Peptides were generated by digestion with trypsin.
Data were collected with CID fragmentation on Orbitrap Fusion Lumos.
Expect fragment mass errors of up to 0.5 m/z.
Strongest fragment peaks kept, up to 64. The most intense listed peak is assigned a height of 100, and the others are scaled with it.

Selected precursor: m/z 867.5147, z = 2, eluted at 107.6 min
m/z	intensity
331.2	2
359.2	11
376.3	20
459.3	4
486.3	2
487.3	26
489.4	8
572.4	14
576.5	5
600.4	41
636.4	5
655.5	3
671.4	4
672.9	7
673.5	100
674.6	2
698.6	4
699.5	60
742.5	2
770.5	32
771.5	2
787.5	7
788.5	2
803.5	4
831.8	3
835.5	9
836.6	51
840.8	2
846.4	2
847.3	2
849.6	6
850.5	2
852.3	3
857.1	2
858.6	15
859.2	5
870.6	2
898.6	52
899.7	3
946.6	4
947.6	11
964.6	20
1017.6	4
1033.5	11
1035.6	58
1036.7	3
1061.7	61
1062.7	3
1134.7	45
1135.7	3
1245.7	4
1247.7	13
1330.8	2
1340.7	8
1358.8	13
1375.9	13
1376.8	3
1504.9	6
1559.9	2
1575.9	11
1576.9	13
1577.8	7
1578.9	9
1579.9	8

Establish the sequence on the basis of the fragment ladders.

The precursor at m/z 867.5147, charge 2+, has a neutral mass of 1733.015 Da.

Series: y; read from: C-terminus; start: water plus a proton (19.018):
y1 376.3: +357.3 = K(+229.16)
y2 489.4: +113.1 = L/I
y3 576.5: +87.1 = S
y4 673.5: +97.0 = P
y5 836.6: +163.1 = Y
y6 964.6: +128.0 = Q
y7 1035.6: +71.0 = A
y8 1134.7: +99.1 = V
y9 1247.7: +113.0 = L/I
y10 1375.9: +128.2 = Q
Subtracting the last y ion from MH+: 358.1 = E with the terminal +229.16

b series read N-terminus first; origin at a proton (1.007):
b1 359.2: +358.2 = E with the terminal +229.16
b2 487.3: +128.1 = Q
b3 600.4: +113.1 = L/I
b4 699.5: +99.1 = V
b5 770.5: +71.0 = A
b6 898.6: +128.1 = Q
b7 1061.7: +163.1 = Y
b9 1245.7: +184.0 = maybe A + L/I, or P + S; order not shown
b10 1358.8: +113.1 = L/I
(MH+ - H2O) less the final b ion: 357.2 = K(+229.16)

We match the spectrum to (tmt)-EQIVAQYPSLK(tmt), calculated mass 1733.013 Da. The mass differences alone cannot distinguish L from I.

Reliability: 99%
Peak labels: 331.2: a1; 359.2: b1; 376.3: y1; 459.3: a2; 487.3: b2; 489.4: y2; 572.4: a3; 576.5: y3; 600.4: b3; 655.5: y4-18; 671.4: a4; 673.5: y4; 674.6: y4 isotope; 699.5: b4; 742.5: a5; 770.5: b5; 771.5: b5 isotope; 836.6: y5; 858.6: parent-18(2+); 870.6: a6; 898.6: b6; 899.7: b6 isotope; 946.6: y6-18; 947.6: y6-17; 964.6: y6; 1017.6: y7-18; 1033.5: a7; 1035.6: y7; 1036.7: y7 isotope; 1061.7: b7; 1062.7: b7 isotope; 1134.7: y8; 1135.7: y8 isotope; 1245.7: b9; 1247.7: y9; 1330.8: a10; 1340.7: b10-18; 1358.8: b10; 1375.9: y10; 1376.8: y10 isotope